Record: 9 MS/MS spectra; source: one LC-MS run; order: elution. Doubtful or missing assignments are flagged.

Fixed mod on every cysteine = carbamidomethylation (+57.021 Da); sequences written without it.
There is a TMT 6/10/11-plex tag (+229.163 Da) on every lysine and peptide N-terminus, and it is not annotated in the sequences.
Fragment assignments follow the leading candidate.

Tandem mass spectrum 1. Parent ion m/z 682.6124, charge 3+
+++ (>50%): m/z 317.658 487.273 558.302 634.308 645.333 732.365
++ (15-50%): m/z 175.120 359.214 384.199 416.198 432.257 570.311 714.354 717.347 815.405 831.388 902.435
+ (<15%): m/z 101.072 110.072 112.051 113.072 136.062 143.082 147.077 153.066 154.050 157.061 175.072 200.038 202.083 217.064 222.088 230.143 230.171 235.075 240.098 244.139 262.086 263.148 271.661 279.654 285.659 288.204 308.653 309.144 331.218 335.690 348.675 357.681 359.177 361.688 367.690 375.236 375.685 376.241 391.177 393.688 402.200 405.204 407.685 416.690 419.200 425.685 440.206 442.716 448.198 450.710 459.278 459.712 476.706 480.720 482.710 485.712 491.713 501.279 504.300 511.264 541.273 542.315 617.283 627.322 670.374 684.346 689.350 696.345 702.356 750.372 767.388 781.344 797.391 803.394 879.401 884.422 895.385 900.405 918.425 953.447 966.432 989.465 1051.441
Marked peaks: 175.120 is y(1)+ | 288.204 is y(2)+ | 375.236 is y(3)+ | 432.257 is y(4)+ | 359.214 is b(1)+ | 487.273 is b(2)+ | 501.279 is y(5)-H3PO4+ | 558.302 is y(6)-H3PO4+ | 279.654 is y(6)-H3PO4++ | 645.333 is y(7)-H3PO4+ | 732.365 is y(8)-H3PO4+ | 331.218 is a(1)+ | 459.278 is a(2)+ | 101.072 is Imm-Q | 230.171 is whole tag
Candidate: EQMMNS[+79.9663]SVSSGS[+79.9663]GSLR (confidence 60%); alternatively EQMMNSS[+79.9663]VSSGS[+79.9663]GSLR (confidence 35%)
The doubt is over which residue is modified.

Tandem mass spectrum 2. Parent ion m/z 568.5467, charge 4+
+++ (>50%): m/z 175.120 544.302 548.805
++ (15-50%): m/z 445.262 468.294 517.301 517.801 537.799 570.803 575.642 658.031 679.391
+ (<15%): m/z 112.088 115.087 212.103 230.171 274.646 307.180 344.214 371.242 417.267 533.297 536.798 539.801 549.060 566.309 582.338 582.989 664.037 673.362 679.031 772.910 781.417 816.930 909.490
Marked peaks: 175.120 is y(1)+ | 371.242 is y(3)+ | 468.294 is y(4)+ | 582.338 is y(5)+ | 679.391 is y(6)+ | 517.301 is y(9)++ | 344.214 is b(2)+ | 445.262 is b(3)+ | 570.803 is b(11)-H3PO4++ | 417.267 is a(3)+ | 566.309 is int. PTRPN | 112.088 is Imm-R-NH3 | 230.171 is whole tag
Candidate: GGTPAGSTRGS[+79.9663]PTRPNPPVR (confidence 80%); alternatively GGTPAGS[+79.9663]TRGSPTRPNPPVR (confidence 5%)
The doubt is over which residue is modified.

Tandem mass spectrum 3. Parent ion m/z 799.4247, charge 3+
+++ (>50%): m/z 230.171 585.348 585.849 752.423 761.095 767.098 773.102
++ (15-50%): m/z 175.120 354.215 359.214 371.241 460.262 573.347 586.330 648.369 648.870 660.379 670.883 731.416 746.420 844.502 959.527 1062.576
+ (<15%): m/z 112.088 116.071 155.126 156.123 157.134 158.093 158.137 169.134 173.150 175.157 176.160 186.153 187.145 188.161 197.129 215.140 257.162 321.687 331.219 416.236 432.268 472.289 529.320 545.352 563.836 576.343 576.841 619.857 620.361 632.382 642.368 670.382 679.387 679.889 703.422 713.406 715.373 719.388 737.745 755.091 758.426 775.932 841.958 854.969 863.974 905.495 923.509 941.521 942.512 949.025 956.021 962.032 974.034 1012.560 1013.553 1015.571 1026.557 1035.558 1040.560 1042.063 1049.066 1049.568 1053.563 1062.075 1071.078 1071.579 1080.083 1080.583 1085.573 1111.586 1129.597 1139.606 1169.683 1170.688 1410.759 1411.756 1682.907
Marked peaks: 175.120 is y(1)+ | 371.241 is y(3)+ | 472.289 is y(4)+ | 586.330 is y(5)+ | 715.373 is y(6)+ | 1169.683 is y(8)+ | 585.348 is y(8)++ | 359.214 is b(1)+ | 460.262 is b(2)+ | 573.347 is b(3)+ | 660.379 is b(4)+ | 731.416 is b(5)+ | 844.502 is b(6)+ | 959.527 is b(7)+ | 158.093 is y(1)-NH3+ | 257.162 is y(2)-NH3+ | 354.215 is y(3)-NH3+ | 576.343 is y(8)-H2O++ | 619.857 is y(9)-H3PO4++ | 670.382 is y(10)-H3PO4++ | 642.368 is b(4)-H2O+ | 713.406 is b(5)-H2O+ | 941.521 is b(7)-H2O+ | 1129.597 is b(9)-H3PO4+ | 331.219 is a(1)+ | 432.268 is a(2)+ | 545.352 is a(3)+ | 632.382 is a(4)+ | 703.422 is a(5)+ | 112.088 is Imm-R-NH3 | 230.171 is whole tag | 576.841 is y(8)-H2O++ 13C | 585.849 is y(8)++ 13C | 1170.688 is y(8)+ 13C
Candidate: ETISAIDTS[+79.9663]PKENTPVR (confidence 98%)
Mass error: +5.0 ppm
Intensity explained: 46%
Residues the ladder does not order: T8-S9, P10-K11, P15-V16

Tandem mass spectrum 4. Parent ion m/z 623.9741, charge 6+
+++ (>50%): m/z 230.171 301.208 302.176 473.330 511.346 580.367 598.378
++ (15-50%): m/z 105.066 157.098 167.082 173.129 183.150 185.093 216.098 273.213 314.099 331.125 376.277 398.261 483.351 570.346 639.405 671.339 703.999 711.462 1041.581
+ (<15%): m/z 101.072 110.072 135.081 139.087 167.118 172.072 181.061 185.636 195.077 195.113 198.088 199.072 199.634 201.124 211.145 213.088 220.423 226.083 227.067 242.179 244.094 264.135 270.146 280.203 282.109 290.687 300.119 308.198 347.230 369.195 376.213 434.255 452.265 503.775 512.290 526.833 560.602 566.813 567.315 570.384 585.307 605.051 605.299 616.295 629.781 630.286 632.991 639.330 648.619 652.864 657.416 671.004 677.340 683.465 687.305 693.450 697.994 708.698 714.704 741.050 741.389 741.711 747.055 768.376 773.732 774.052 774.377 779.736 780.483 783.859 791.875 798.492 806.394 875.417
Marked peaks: 376.277 is y(1)+ | 473.330 is y(2)+ | 369.195 is y(4)++ | 301.208 is b(1)+ | 398.261 is b(2)+ | 511.346 is b(3)+ | 598.378 is b(4)+ | 711.462 is b(5)+ | 798.492 is b(6)+ | 1041.581 is b(8)+ | 639.405 is y(4)-H3PO4+ | 566.813 is y(7)-H3PO4++ | 875.417 is y(13)-H3PO4++ | 580.367 is b(4)-H2O+ | 693.450 is b(5)-H2O+ | 780.483 is b(6)-H2O+ | 273.213 is a(1)+ | 483.351 is a(3)+ | 570.384 is a(4)+ | 683.465 is a(5)+ | 282.109 is int. DPS-H2O | 300.119 is int. DPS | 308.198 is int. PPL | 331.125 is int. SQD | 101.072 is Imm-Q | 230.171 is whole tag | 567.315 is y(7)-H3PO4++ 13C
Candidate: APISLSQDPSPPLNGSTTSCGPDRRT[+79.9663]PS[+79.9663]PK (confidence 30%); alternatively APISLSQDPSPPLNGSTTS[+79.9663]CGPDRRTPS[+79.9663]PK (confidence 15%); alternatively APISLSQDPS[+79.9663]PPLNGSTTSCGPDRRTPS[+79.9663]PK (confidence 10%); alternatively APISLSQDPSPPLNGSTTS[+79.9663]CGPDRRT[+79.9663]PSPK (confidence 10%)
The doubt is over which residue is modified.

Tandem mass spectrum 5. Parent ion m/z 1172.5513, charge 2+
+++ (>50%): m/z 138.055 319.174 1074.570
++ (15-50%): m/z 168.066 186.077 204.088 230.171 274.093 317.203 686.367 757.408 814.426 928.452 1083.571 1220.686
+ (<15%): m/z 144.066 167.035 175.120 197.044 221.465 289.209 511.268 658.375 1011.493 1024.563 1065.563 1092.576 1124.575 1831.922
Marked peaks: 175.120 is y(1)+ | 319.174 is y(3)+ | 317.203 is b(1)+ | 686.367 is b(6)+ | 757.408 is b(7)+ | 814.426 is b(8)+ | 1024.563 is b(10)+ | 928.452 is y(9)-H3PO4+ | 1220.686 is b(12)-H3PO4+ | 289.209 is a(1)+ | 658.375 is a(6)+ | 230.171 is whole tag
Candidate: SPSGGAAGPLLT[+79.9663]PS[+79.9663]QSLDGSR (confidence 50%); alternatively SPSGGAAGPLLT[+79.9663]PSQS[+79.9663]LDGSR (confidence 40%)
The doubt is over which residue is modified.

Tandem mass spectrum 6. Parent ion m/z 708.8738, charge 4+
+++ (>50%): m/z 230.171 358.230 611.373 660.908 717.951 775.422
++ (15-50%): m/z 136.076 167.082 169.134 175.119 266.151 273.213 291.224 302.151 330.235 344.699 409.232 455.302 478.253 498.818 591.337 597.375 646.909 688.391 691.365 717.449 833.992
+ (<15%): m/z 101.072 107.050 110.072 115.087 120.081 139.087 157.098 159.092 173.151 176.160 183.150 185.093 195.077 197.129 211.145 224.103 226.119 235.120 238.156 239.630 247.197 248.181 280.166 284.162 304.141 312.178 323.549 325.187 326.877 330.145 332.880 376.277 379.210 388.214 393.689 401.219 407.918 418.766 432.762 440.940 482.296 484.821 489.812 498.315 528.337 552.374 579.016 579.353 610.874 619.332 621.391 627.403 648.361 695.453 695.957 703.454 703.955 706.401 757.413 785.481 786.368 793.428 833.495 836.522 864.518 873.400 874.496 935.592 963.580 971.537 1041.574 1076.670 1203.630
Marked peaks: 175.119 is y(1)+ | 312.178 is y(2)+ | 409.232 is y(3)+ | 786.368 is y(6)+ | 393.689 is y(6)++ | 873.400 is y(7)+ | 358.230 is b(1)+ | 455.302 is b(4)++ | 498.818 is b(5)++ | 611.373 is b(7)++ | 660.908 is b(8)++ | 717.449 is b(9)++ | 478.253 is y(4)-H3PO4+ | 239.630 is y(4)-H3PO4++ | 591.337 is y(5)-H3PO4+ | 688.391 is y(6)-H3PO4+ | 344.699 is y(6)-H3PO4++ | 775.422 is y(7)-H3PO4+ | 388.214 is y(7)-H3PO4++ | 874.496 is y(8)-H3PO4+ | 971.537 is y(9)-H3PO4+ | 489.812 is b(5)-H2O++ | 1203.630 is b(17)-H2O++ | 330.235 is a(1)+ | 157.098 is int. SP-CO | 167.082 is int. SP-H2O | 169.134 is int. PV-CO | 183.150 is int. PL-CO | 185.093 is int. SP | 197.129 is int. PV | 211.145 is int. PL | 226.119 is int. PQ | 235.120 is int. PH | 266.151 is int. SPV-H2O | 284.162 is int. SPV | 325.187 is int. PQV | 552.374 is int. PPK | 864.518 is int. PPKSPQ | 101.072 is Imm-Q | 110.072 is Imm-H | 136.076 is Imm-Y | 230.171 is whole tag | 717.951 is b(9)++ 13C
Candidate: QPPKSPQVLY[+79.9663]SPVSPLS[+79.9663]PHR (confidence 60%); alternatively QPPKSPQVLYS[+79.9663]PVSPLS[+79.9663]PHR (confidence 40%)
The doubt is over which residue is modified.

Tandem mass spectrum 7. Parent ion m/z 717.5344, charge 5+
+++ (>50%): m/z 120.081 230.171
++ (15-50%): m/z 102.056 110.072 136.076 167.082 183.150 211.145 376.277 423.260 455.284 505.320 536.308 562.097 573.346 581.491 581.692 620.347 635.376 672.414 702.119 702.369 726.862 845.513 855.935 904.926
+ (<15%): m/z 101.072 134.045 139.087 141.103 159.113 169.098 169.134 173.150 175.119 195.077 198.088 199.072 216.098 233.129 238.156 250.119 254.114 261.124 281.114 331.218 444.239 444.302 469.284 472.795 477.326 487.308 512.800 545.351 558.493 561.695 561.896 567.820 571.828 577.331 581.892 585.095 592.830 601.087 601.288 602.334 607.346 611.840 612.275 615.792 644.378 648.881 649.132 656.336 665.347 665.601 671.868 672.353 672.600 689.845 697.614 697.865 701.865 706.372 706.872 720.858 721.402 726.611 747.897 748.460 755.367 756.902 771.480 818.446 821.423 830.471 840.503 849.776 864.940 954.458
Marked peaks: 376.277 is y(1)+ | 505.320 is y(2)+ | 620.347 is y(3)+ | 721.402 is y(4)+ | 818.446 is y(5)+ | 331.218 is b(1)+ | 444.302 is b(2)+ | 573.346 is b(3)+ | 672.414 is b(4)+ | 771.480 is b(5)+ | 487.308 is y(2)-H2O+ | 602.334 is y(3)-H2O+ | 444.239 is y(6)-H3PO4++ | 840.503 is b(6)-H3PO4+ | 545.351 is a(3)+ | 198.088 is int. GSA-H2O | 216.098 is int. GSA | 101.072 is Imm-Q | 102.056 is Imm-E | 110.072 is Imm-H | 136.076 is Imm-Y | 230.171 is whole tag
Candidate: TLEVVS[+79.9663]PSQSVTGSAGHTPYYQS[+79.9663]PTDEK (confidence 55%); alternatively TLEVVS[+79.9663]PSQSVTGSAGHT[+79.9663]PYYQSPTDEK (confidence 10%); alternatively TLEVVS[+79.9663]PSQS[+79.9663]VTGSAGHTPYYQSPTDEK (confidence 5%)
The doubt is over which residue is modified.

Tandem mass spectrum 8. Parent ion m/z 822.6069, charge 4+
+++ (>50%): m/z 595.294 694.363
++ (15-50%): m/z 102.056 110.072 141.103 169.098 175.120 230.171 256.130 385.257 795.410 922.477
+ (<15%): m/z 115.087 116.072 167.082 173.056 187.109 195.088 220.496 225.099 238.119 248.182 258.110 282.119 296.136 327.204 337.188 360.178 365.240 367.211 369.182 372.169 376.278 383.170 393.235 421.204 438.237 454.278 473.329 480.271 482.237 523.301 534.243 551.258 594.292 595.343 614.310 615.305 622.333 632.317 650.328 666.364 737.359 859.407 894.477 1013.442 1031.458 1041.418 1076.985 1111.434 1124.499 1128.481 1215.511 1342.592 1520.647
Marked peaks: 175.120 is y(1)+ | 385.257 is y(3)+ | 393.235 is b(1)+ | 480.271 is b(2)+ | 595.294 is b(3)+ | 694.363 is b(4)+ | 922.477 is b(6)+ | 454.278 is y(4)-H3PO4+ | 534.243 is y(4)-H2O+ | 614.310 is y(5)-H3PO4+ | 859.407 is y(8)-H3PO4+ | 1031.458 is y(10)-H3PO4+ | 1111.434 is y(10)-H2O+ | 365.240 is a(1)+ | 666.364 is a(4)+ | 894.477 is a(6)+ | 141.103 is int. PA-CO | 169.098 is int. PA | 173.056 is int. DG | 187.109 is int. SV | 195.088 is int. GH | 225.099 is int. HS | 238.119 is int. PAS-H2O | 256.130 is int. PAS | 282.119 is int. GHS | 296.136 is int. TGH | 372.169 is int. HSF | 383.170 is int. TGHS | 102.056 is Imm-E | 110.072 is Imm-H | 230.171 is whole tag
Candidate: YSDVEVPASVTGHSFAS[+79.9663]DGDSGTCS[+79.9663]PLR (confidence 35%); alternatively YSDVEVPASVTGHS[+79.9663]FASDGDSGTCS[+79.9663]PLR (confidence 20%); alternatively YSDVEVPAS[+79.9663]VTGHSFASDGDSGTCS[+79.9663]PLR (confidence 15%); alternatively YSDVEVPASVT[+79.9663]GHSFASDGDSGTCS[+79.9663]PLR (confidence 10%)
The doubt is over which residue is modified.

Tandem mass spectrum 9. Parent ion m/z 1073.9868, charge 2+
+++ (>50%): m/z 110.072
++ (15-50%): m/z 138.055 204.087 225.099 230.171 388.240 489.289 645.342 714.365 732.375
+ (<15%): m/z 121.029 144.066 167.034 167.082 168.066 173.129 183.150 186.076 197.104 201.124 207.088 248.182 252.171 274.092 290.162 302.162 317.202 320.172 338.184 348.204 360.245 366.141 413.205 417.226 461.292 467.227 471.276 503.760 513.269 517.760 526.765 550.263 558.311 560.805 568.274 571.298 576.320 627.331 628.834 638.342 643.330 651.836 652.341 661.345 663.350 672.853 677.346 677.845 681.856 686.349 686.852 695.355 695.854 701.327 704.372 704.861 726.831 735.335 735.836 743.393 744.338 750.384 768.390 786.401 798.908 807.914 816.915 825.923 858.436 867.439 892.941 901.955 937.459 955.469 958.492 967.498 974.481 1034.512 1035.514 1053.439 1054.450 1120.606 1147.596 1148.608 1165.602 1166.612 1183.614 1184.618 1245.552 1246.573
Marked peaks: 317.202 is b(1)+ | 388.240 is b(2)+ | 489.289 is b(3)+ | 576.320 is b(4)+ | 663.350 is b(5)+ | 750.384 is b(6)+ | 201.124 is y(2)-H2O+ | 768.390 is y(7)-H3PO4+ | 471.276 is b(3)-H2O+ | 558.311 is b(4)-H2O+ | 645.342 is b(5)-H2O+ | 732.375 is b(6)-H2O+ | 1053.439 is b(9)-H2O+ | 1183.614 is b(11)-H3PO4+ | 744.338 is b(13)-H3PO4++ | 360.245 is a(2)+ | 461.292 is a(3)+ | 348.204 is int. PIH | 110.072 is Imm-H | 230.171 is whole tag | 1054.450 is b(9)-H2O+ 13C
Candidate: SATSSSPGS[+79.9663]PIHS[+79.9663]LETSL (confidence 35%); alternatively SATSSSPGS[+79.9663]PIHSLETS[+79.9663]L (confidence 25%); alternatively SATSSSPGS[+79.9663]PIHSLET[+79.9663]SL (confidence 10%)
The doubt is over which residue is modified.

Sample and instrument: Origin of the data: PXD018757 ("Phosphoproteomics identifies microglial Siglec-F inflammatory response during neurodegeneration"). Organism: Mus musculus. Urea lysis, trypsin digestion, TMT 6/10-plex labelling, pTyr IP plus IMAC, pSer/pThr motif IP, high-pH fractionation, Fe-NTA; nanoLC-MS/MS on Q Exactive Plus/HF-X Orbitrap, HCD. Sample details: method: TMT labelled, phosphopeptide enrichment, LC-MS/MS. The proteins had been digested by trypsin. Fragmentation used: HCD.